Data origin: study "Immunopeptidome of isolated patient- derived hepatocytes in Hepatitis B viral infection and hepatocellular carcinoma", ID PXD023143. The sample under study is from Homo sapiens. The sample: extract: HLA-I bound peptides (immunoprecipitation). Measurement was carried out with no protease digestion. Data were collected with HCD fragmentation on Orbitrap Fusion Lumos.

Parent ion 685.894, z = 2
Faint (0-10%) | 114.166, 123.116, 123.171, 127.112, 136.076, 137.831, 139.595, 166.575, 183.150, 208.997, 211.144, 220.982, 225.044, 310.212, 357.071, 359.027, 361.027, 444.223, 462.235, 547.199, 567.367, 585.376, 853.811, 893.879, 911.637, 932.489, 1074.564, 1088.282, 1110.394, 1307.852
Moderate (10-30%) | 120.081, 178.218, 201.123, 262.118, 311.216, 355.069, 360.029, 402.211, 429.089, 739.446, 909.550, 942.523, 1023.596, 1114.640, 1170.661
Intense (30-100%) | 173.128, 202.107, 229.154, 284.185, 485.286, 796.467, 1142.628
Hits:
1. SIFNIGSRGPLPL [0.99]
PTMs: none
Intensity explained: 46%
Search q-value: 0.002
Protein match: Matrin-3 (MATR3, P43243)
Residues the ladder does not order: S1-I2, S7-G9, P10-L11, P12-L13
Annotation:
120.081 imm F
173.128 a_2
201.123 b_2
211.144 y_2-H2O
229.154 y_2
262.118 internal FN
444.223 b_4-H2O
462.235 b_4
739.446 y_7
796.467 y_8
909.550 y_9
932.489 b_9
1023.596 y_10
1114.640 a_11
1142.628 b_11
1170.661 y_11